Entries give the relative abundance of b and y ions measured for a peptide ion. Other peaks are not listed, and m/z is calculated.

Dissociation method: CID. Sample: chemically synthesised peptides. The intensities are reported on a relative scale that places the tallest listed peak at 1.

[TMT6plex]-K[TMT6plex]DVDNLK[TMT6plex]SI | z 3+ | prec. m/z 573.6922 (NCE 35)
294.22 0.03 "b1++"
351.73 0.63 "b2++"
401.27 0.13 "b3++"
402.26 0.01 "y5++"
458.78 1.00 "b4++"
459.78 0.59 "y6++"
515.80 0.25 "b5++"
587.43 0.02 "b1"
689.48 0.08 "y4"
702.46 0.02 "b2"
750.97 0.04 "b7++"
801.52 0.02 "b3"
803.52 0.51 "y5"
916.55 0.04 "b4"
918.55 0.08 "y6"
1017.61 0.15 "y7"
1132.64 0.02 "y8"
1143.68 0.02 "b6"

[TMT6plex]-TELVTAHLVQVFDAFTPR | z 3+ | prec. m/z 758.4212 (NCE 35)
272.17 0.05 "y2"
373.22 0.10 "y3"
460.26 0.06 "b2"
476.75 0.01 "y8++"
491.28 1.00 "b7++"
520.29 0.08 "y4"
547.82 0.92 "b8++"
573.34 0.11 "b3"
590.31 0.01 "y10++"
591.32 0.43 "y5"
597.36 0.60 "b9++"
646.85 0.02 "y11++"
661.39 0.66 "b10++"
672.41 0.13 "b4"
706.35 0.22 "y6"
710.92 0.48 "b11++"
715.38 0.16 "y12++"
773.46 0.15 "b5"
784.46 0.12 "b12++"
801.43 0.03 "y14++"
841.97 0.61 "b13++"
844.50 0.74 "b6"
850.96 0.01 "y15++"
853.42 0.77 "y7"
877.49 0.32 "b14++"
907.50 0.03 "y16++"
951.02 0.25 "b15++"
952.49 0.61 "y8"
981.56 0.12 "b7"
1001.55 0.15 "b16++"
1080.55 0.68 "y9"
1094.64 0.04 "b8"
1179.62 0.58 "y10"
1193.71 0.05 "b9"
1292.70 0.17 "y11"
1429.76 0.01 "y12"

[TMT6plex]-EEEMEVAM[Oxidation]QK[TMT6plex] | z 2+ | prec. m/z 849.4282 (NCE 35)
359.21 0.50 "b1"
376.28 1.00 "y1"
488.26 0.50 "b2"
504.33 0.50 "y2"
617.30 1.00 "b3"
821.48 0.50 "y5"

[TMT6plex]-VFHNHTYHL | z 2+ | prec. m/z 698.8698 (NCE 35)
269.16 0.17 "y2"
329.24 0.05 "b1"
432.22 0.13 "y3"
432.74 0.04 "b5++"
461.22 0.10 "y7++"
476.31 0.04 "b2"
483.26 0.10 "b6++"
533.27 0.20 "y4"
534.75 0.08 "y8++"
564.79 0.13 "b7++"
613.37 0.15 "b3"
633.32 1.00 "b8++"
670.33 0.21 "y5"
727.41 0.11 "b4"
784.37 0.05 "y6"
864.47 0.20 "b5"
921.43 0.11 "y7"
965.52 0.18 "b6"
1068.50 0.07 "y8"
1128.58 0.39 "b7"

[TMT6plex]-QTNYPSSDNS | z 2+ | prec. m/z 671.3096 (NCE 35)
422.15 0.02 "y4"
459.28 0.02 "b2"
573.32 0.15 "b3"
606.24 0.68 "y6"
736.38 1.00 "b4"
769.30 0.10 "y7"
920.47 0.07 "b6"
1007.50 0.05 "b7"
1122.53 0.07 "b8"

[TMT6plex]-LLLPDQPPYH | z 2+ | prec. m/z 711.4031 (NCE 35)
319.14 0.02 "y2"
343.25 0.08 "b1"
416.19 0.12 "y3"
456.34 0.17 "b2"
513.25 0.59 "y4"
569.42 0.52 "b3"
641.30 0.19 "y5"
666.48 0.02 "b4"
781.50 1.00 "b5"
853.38 0.18 "y7"
909.56 0.72 "b6"
966.47 0.04 "y8"
1006.61 0.05 "b7"
1079.55 0.04 "y9"
1266.73 0.19 "b9"

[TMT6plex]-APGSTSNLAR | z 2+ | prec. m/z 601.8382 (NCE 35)
175.12 0.03 "y1"
301.21 0.37 "b1"
359.24 0.01 "y3"
451.74 0.03 "y9++"
455.28 0.02 "b3"
473.28 0.02 "y4"
542.31 0.04 "b4"
560.32 0.02 "y5"
643.36 0.03 "b5"
661.36 0.02 "y6"
730.39 0.03 "b6"
748.39 0.02 "y7"
805.42 0.03 "y8"
844.44 0.09 "b7"
902.47 1.00 "y9"
957.52 0.07 "b8"
1028.56 0.14 "b9"

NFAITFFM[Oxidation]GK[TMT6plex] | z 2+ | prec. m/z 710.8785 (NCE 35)
262.12 0.19 "b2"
333.16 0.45 "b3"
376.28 0.21 "y1"
433.30 0.43 "y2"
437.74 0.03 "y5++"
446.24 0.17 "b4"
488.26 0.06 "y6++"
544.80 0.13 "y7++"
547.29 0.13 "b5"
580.33 0.65 "y3"
653.86 0.07 "y9++"
694.36 0.18 "b6"
727.40 0.67 "y4"
841.42 0.12 "b7"
874.47 0.48 "y5"
975.52 1.00 "y6"
988.46 0.18 "b8"
1045.48 0.10 "b9"
1088.60 0.16 "y7"
1159.64 0.07 "y8"